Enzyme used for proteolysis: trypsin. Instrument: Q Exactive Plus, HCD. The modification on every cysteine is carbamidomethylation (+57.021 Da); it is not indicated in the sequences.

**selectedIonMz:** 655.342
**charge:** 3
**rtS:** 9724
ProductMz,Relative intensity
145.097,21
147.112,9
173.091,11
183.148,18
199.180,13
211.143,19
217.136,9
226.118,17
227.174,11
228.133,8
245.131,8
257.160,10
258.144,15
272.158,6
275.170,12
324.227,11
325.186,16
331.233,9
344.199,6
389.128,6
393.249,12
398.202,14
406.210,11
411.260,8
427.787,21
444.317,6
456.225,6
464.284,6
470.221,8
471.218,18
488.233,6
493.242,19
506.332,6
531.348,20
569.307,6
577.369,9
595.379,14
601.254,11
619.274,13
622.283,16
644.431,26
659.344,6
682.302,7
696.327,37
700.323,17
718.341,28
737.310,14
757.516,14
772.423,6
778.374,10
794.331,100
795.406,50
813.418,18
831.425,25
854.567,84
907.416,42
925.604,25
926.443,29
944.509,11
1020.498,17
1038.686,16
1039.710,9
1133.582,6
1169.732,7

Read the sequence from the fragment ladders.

Precursor at m/z 655.342 and 3+, hence neutral mass 1963.004 Da.

y series, read from the C-terminus, beginning at water plus a proton (19.018):
y1 147.112: +128.094 = K
y2 275.170: +128.058 = Q
y3 406.210: +131.040 = M
y4 493.242: +87.032 = S
y5 622.283: +129.041 = E
y6 737.310: +115.027 = D
y7 794.331: +57.021 = G
y8 907.416: +113.085 = L/I
y9 1020.498: +113.082 = L/I
y10 1133.582: +113.084 = L/I
Remaining mass between the last y ion and MH+: 830.43 = a gap, not read here

For the b series, read from the N-terminus and start from a proton (1.007):
b2 173.091: +172.084 = a gap consistent with A + T
b 488.233: +315.142 = a gap, not read here
b 619.274: +131.041 = M
b 718.341: +99.067 = V
b 831.425: +113.084 = L/I
b 944.509: +113.084 = L/I

So far the sequence reads {172.084}{315.142}MVLLLLGDESMQK, with masses in place of the unread parts. Leu and Ile weigh the same, so both are written L.

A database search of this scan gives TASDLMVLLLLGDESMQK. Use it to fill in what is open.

The gap of 172.084 is TA, calculated 172.085.
The gap of 315.142 is SDL, calculated 315.143.
Whole peptide: calculated 1963.001 Da, measured 1963.004.

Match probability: 0.99
Assignments: a2 = 145.097, y1 = 147.112, b2 = 173.091, internal LL-28 = 199.180, internal LM-28 = 217.136, internal LL = 227.174, internal LM = 245.131, y2-18 = 257.160, y2-17 = 258.144, y2 = 275.170, internal LMV = 344.199, internal GDES = 389.128, y3 = 406.210, b5-18 = 470.221, b5 = 488.233, y4 = 493.242, b6 = 619.274, y5 = 622.283, b7 = 718.341, y6 = 737.310, y7 = 794.331, b8-18 = 813.418, b8 = 831.425, y8 = 907.416, b9 = 944.509, y9 = 1020.498, y10 = 1133.582
Apparently also in the isolation window: INQDPQVMLAPLISIALK (3+), giving b2 = 228.133, y3 = 331.233, y4 = 444.317, b4 = 471.218, y5 = 531.348, y6 = 644.431, b6 = 696.327, y7 = 757.516, y8 = 854.567, y9 = 925.604, b8 = 926.443, y10 = 1038.686, y11 = 1169.732